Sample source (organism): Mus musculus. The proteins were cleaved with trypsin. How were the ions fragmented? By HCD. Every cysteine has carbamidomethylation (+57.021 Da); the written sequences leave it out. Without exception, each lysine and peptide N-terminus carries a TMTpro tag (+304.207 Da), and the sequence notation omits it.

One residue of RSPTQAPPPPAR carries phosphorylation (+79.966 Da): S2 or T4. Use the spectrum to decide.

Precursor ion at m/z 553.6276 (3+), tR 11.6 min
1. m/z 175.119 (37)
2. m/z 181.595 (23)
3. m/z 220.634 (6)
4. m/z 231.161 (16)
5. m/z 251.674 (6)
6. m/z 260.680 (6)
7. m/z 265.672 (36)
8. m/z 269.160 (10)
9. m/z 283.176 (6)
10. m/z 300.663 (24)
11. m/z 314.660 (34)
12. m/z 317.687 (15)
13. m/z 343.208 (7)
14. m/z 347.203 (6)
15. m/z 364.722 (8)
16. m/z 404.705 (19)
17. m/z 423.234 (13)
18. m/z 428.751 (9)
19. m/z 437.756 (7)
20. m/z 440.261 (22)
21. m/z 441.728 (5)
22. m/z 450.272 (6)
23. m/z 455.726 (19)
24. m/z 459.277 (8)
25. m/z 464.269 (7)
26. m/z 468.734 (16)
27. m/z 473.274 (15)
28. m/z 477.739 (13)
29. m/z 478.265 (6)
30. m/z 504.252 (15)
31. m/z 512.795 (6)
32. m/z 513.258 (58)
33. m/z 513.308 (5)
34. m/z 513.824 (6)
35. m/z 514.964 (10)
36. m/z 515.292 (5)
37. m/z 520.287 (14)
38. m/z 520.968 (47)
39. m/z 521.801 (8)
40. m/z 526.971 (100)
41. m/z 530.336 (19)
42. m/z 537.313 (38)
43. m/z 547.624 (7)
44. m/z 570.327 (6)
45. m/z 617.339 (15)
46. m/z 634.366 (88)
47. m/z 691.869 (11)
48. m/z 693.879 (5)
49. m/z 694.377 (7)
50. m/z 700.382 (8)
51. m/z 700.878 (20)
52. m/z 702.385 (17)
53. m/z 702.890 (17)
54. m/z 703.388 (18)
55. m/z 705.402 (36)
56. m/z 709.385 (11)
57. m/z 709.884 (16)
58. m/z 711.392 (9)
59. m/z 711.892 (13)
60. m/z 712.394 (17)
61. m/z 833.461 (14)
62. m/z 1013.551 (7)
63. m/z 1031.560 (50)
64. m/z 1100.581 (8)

S2 fits b2^2 at 314.660 and y10 at 1031.560; the alternative, T4, fails to. Assigned site S2: RS[Phospho]PTQAPPPPAR.

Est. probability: 99%
What each peak is:
175.12: y1
220.63: y4^2
231.16: b1^2
265.67: b2-H3PO4^2
269.16: y5^2
314.66: b2^2
317.69: y6^2
343.21: y3
364.72: b4-H3PO4^2
404.71: b4-H2O^2
423.23: y4-NH3
428.75: b5-H3PO4^2
440.26: y4
464.27: b6-H3PO4^2
468.73: b5-H2O^2
477.74: b5^2
504.25: b6-H2O^2
512.80: b7-H3PO4^2
513.26: b6^2
520.29: y5-NH3
520.97: prec-H3PO4^3
530.34: b2-H3PO4
537.31: y5
547.62: prec-H2O^3
617.34: y6-NH3
634.37: y6
705.40: y7
833.46: y8
1013.55: y10-H2O
1031.56: y10
1100.58: y11-H3PO4